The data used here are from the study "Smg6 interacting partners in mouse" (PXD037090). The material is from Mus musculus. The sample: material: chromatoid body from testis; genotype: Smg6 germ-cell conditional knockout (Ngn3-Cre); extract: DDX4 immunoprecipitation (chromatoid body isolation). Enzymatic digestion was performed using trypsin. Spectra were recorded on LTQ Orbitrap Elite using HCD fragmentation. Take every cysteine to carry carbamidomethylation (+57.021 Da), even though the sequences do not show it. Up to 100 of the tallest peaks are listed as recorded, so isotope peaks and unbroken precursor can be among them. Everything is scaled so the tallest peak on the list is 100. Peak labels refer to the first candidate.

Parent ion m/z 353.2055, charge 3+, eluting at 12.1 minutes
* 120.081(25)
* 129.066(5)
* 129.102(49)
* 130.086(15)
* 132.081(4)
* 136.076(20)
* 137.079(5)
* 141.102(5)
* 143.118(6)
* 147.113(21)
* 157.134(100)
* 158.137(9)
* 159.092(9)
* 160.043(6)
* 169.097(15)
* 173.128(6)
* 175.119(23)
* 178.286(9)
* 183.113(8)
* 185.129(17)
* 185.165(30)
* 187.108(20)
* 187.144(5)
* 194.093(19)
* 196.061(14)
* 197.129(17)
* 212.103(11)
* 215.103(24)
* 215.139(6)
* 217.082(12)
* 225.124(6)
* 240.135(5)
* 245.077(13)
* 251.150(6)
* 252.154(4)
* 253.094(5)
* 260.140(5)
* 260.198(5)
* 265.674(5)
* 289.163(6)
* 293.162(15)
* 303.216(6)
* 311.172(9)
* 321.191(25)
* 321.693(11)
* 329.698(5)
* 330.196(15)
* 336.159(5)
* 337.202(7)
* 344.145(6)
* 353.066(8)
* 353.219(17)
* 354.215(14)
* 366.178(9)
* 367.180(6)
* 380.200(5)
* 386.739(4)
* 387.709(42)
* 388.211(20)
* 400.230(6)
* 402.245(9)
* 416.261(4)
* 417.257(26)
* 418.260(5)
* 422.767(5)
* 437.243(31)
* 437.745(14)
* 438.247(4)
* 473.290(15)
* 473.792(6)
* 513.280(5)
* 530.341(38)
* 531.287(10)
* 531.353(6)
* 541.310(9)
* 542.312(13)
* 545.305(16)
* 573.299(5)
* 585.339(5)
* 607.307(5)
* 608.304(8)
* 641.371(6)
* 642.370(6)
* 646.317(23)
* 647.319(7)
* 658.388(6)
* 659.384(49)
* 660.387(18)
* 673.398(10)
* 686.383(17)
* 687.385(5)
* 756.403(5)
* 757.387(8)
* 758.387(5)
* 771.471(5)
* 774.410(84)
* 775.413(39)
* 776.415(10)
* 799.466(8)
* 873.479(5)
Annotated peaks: [(147.113, "y1+"), (303.216, "y2+"), (417.257, "y3+"), (530.341, "y4+"), (265.674, "y4++"), (659.384, "y5+"), (330.196, "y5++"), (774.410, "y6+"), (387.709, "y6++"), (873.479, "y7+"), (437.243, "y7++"), (185.129, "b2+"), (129.102, "y1-H2O+"), (130.086, "y1-NH3+"), (400.230, "y3-NH3+"), (641.371, "y5-H2O+"), (321.191, "y5-H2O++"), (756.403, "y6-H2O+"), (757.387, "y6-NH3+"), (157.134, "a2+"), (187.108, "internal VD-CO"), (215.103, "internal VD"), (217.082, "internal DE-CO"), (245.077, "internal DE"), (344.145, "internal VDE"), (513.280, "internal ELNR"), (158.137, "a2+ iso1"), (321.693, "y5-H2O++ iso1"), (388.211, "y6++ iso1"), (418.260, "y3+ iso1"), (437.745, "y7++ iso1"), (438.247, "y7++ iso2"), (660.387, "y5+ iso1"), (758.387, "y6-NH3+ iso1"), (775.413, "y6+ iso1"), (776.415, "y6+ iso2")]
Best match: ALVDELNRK, probability 0.99
Precursor error: +1.8 ppm | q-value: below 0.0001 | Observed mass: 1056.595 Da | Residues whose order the peaks leave open: A1-L2